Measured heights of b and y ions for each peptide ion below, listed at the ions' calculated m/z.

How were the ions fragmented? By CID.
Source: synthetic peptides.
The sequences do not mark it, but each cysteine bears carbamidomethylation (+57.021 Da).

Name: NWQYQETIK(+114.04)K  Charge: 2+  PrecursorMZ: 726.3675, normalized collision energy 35
301.130 22 b(2)
389.251 54 y(2)
429.188 38 b(3)
502.335 19 y(3)
512.277 2 y(7)²⁺
576.306 14 y(8)²⁺
592.251 35 b(4)
603.382 39 y(4)
653.315 5 b(9)²⁺
669.346 100 y(9)²⁺
732.425 6 y(5)
849.353 10 b(6)
860.484 30 y(6)
950.400 10 b(7)
1023.547 82 y(7)
1063.484 18 b(8)
1151.605 44 y(8)

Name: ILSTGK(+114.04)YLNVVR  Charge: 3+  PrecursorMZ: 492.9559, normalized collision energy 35
227.175 10 b(2)
274.187 3 y(2)
300.695 1 y(5)²⁺
314.207 1 b(3)
373.256 3 y(3)
382.227 1 y(6)²⁺
472.277 3 b(5)
487.299 7 y(4)
531.806 3 y(8)²⁺
582.330 4 y(9)²⁺
600.383 3 y(5)
602.340 2 b(10)²⁺
625.846 100 y(10)²⁺
682.388 10 y(11)²⁺
763.446 2 y(6)

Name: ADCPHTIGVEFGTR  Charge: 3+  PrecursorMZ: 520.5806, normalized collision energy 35
175.119 19 y(1)
187.071 15 b(2)
240.632 17 y(4)²⁺
276.167 12 y(2)
305.153 8 y(5)²⁺
333.188 54 y(3)
341.634 7 b(6)²⁺
347.102 24 b(3)
354.687 8 y(6)²⁺
383.198 12 y(7)²⁺
398.176 22 b(7)²⁺
426.687 14 b(8)²⁺
439.740 5 y(8)²⁺
444.155 5 b(4)
476.221 64 b(9)²⁺
480.257 93 y(4)
490.264 15 y(9)²⁺
540.743 80 b(10)²⁺
558.793 25 y(10)²⁺
581.214 10 b(5)
607.320 100 y(11)²⁺
609.299 80 y(5)
614.277 31 b(11)²⁺
642.788 10 b(12)²⁺
682.261 7 b(6)
687.335 76 y(12)²⁺
693.311 7 b(13)²⁺
708.367 10 y(6)
744.849 29 y(13)²⁺
765.389 37 y(7)
795.345 14 b(7)
852.367 8 b(8)
878.473 2 y(8)
951.435 15 b(9)
979.521 2 y(9)
1080.478 5 b(10)

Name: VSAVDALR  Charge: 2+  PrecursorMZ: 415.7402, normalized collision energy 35
175.119 7 y(1)
187.108 34 b(2)
258.145 8 b(3)
288.203 4 y(2)
322.690 8 y(6)²⁺
357.213 18 b(4)
359.240 12 y(3)
366.206 6 y(7)²⁺
472.240 6 b(5)
474.267 50 y(4)
543.277 4 b(6)
573.336 37 y(5)
644.373 100 y(6)
656.361 4 b(7)
731.405 26 y(7)

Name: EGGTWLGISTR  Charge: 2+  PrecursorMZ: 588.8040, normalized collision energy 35
175.119 1 y(1)
276.167 5 y(2)
345.140 3 b(4)
363.199 69 y(3)
416.737 1 y(7)²⁺
467.261 4 y(8)²⁺
476.283 11 y(4)
495.772 31 y(9)²⁺
531.220 5 b(5)
533.304 100 y(5)
644.304 12 b(6)
646.388 47 y(6)
701.325 2 b(7)
814.409 10 b(8)
832.468 18 y(7)
901.441 1 b(9)
933.515 2 y(8)
990.537 1 y(9)

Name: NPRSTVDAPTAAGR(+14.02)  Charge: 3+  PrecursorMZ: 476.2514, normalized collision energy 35
189.135 1 y(1)
246.156 8 y(2)
278.646 2 b(5)²⁺
293.669 69 y(6)²⁺
317.193 16 y(3)
328.180 7 b(6)²⁺
329.188 10 y(7)²⁺
368.204 2 b(3)
385.693 17 b(7)²⁺
386.701 6 y(8)²⁺
388.230 15 y(4)
421.212 100 b(8)²⁺
436.235 2 y(9)²⁺
455.236 3 b(4)
469.738 6 b(9)²⁺
489.278 14 y(5)
520.262 12 b(10)²⁺
555.781 11 b(11)²⁺
556.284 7 b(5)
586.331 43 y(6)
591.299 13 b(12)²⁺
619.810 1 b(13)²⁺
655.352 13 b(6)
657.368 4 y(7)
770.379 24 b(7)
772.395 6 y(8)
841.416 53 b(8)

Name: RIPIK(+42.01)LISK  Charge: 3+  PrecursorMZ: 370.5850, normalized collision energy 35
147.113 3 y(1)
184.126 7 b(3)²⁺
230.660 7 y(4)²⁺
234.145 14 y(2)
240.668 2 b(4)²⁺
270.192 16 b(2)
315.713 5 y(5)²⁺
325.721 100 b(5)²⁺
347.229 18 y(3)
382.263 27 b(6)²⁺
420.781 3 y(7)²⁺
438.805 14 b(7)²⁺
460.313 55 y(4)
480.329 8 b(4)
482.321 13 b(8)²⁺
630.419 12 y(5)
650.435 6 b(5)
763.519 3 b(6)

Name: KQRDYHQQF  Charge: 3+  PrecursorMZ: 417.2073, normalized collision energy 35
166.086 33 y(1)
257.161 2 b(2)
264.648 8 b(4)²⁺
294.145 6 y(2)
478.738 41 b(7)²⁺
542.768 100 b(8)²⁺
561.260 14 y(8)²⁺
722.326 4 y(5)

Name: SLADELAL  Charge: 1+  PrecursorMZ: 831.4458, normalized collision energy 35
316.223 1 y(3)
387.187 5 b(4)
445.266 2 y(4)
516.230 9 b(5)
560.293 2 y(5)
629.314 52 b(6)
631.330 3 y(6)
700.351 100 b(7)

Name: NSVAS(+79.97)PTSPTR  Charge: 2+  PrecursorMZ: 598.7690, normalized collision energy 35
175.119 4 y(1)
202.082 14 b(2)
276.167 2 y(2)
281.153 2 y(5)²⁺
301.151 46 b(3)
329.680 1 y(6)²⁺
372.188 16 b(4)
373.219 43 y(3)
413.179 2 y(7)²⁺
448.697 11 y(8)²⁺
460.251 19 y(4)
498.232 36 y(9)²⁺
539.186 4 b(5)
541.748 100 y(10)²⁺
561.299 10 y(5)
636.239 1 b(6)
658.352 42 y(6)
737.287 2 b(7)
824.319 4 b(8)
825.350 32 y(7)
896.387 94 y(8)
921.371 2 b(9)
995.456 18 y(9)
1022.419 8 b(10)

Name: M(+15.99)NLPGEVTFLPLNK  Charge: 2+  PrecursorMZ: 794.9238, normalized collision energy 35
261.156 2 y(2)
262.086 10 b(2)
375.170 34 b(3)
471.293 50 y(4)
472.222 9 b(4)
584.377 13 y(5)
607.843 5 y(11)²⁺
658.286 3 b(6)
664.385 8 y(12)²⁺
731.445 6 y(6)
757.355 6 b(7)
832.493 13 y(7)
858.403 2 b(8)
931.561 8 y(8)
1005.471 8 b(9)
1060.604 2 y(9)
1117.625 3 y(10)
1118.555 35 b(10)
1214.678 100 y(11)
1215.608 57 b(11)
1327.762 4 y(12)
1328.692 3 b(12)
1442.735 1 b(13)

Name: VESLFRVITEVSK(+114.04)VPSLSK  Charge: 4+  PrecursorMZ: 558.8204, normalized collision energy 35
229.118 8 b(2)
266.160 2 y(5)²⁺
366.706 2 b(6)²⁺
429.234 4 b(4)
430.242 1 y(11)³⁺
434.261 1 y(4)
436.764 3 y(7)²⁺
472.782 2 b(8)²⁺
480.280 5 y(8)²⁺
523.306 3 b(9)²⁺
529.814 9 y(9)²⁺
531.314 25 y(5)
534.966 1 b(13)³⁺
587.827 4 b(10)²⁺
602.016 4 y(15)³⁺
630.382 7 y(6)
637.361 2 b(11)²⁺
639.710 3 y(16)³⁺
644.859 4 y(11)²⁺
667.046 4 b(17)³⁺
668.721 100 y(17)³⁺
680.877 2 b(12)²⁺
701.401 2 y(12)²⁺
711.735 17 y(18)³⁺
732.404 1 b(6)
801.946 1 b(13)²⁺
872.520 1 y(7)
944.556 1 b(8)
959.552 1 y(8)
1045.604 3 b(9)

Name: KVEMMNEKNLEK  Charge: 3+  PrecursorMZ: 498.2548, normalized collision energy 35
147.113 17 y(1)
195.123 2 y(3)²⁺
228.171 13 b(2)
252.145 2 y(4)²⁺
276.155 35 y(2)
310.151 2 b(5)²⁺
316.192 10 y(5)²⁺
357.213 40 b(3)
367.172 3 b(6)²⁺
380.714 4 y(6)²⁺
389.239 36 y(3)
431.694 6 b(7)²⁺
437.735 26 y(7)²⁺
488.254 100 b(4)
503.282 27 y(4)
552.762 13 b(9)²⁺
568.776 50 y(9)²⁺
609.305 26 b(10)²⁺
619.294 74 b(5)
631.377 9 y(5)
633.297 37 y(10)²⁺
673.826 62 b(11)²⁺
682.831 77 y(11)²⁺
733.337 4 b(6)
760.420 3 y(6)
862.380 4 b(7)
874.463 27 y(7)
990.475 8 b(8)
1005.503 4 y(8)
1136.544 3 y(9)

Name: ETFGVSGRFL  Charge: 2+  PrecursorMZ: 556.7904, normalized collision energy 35
231.098 2 b(2)
279.170 4 y(2)
435.271 4 y(3)
441.745 15 y(8)²⁺
491.243 7 b(9)²⁺
492.293 23 y(4)
534.256 19 b(5)
579.325 100 y(5)
621.288 4 b(6)
678.393 7 y(6)
735.415 12 y(7)
834.410 4 b(8)
882.483 8 y(8)
981.479 1 b(9)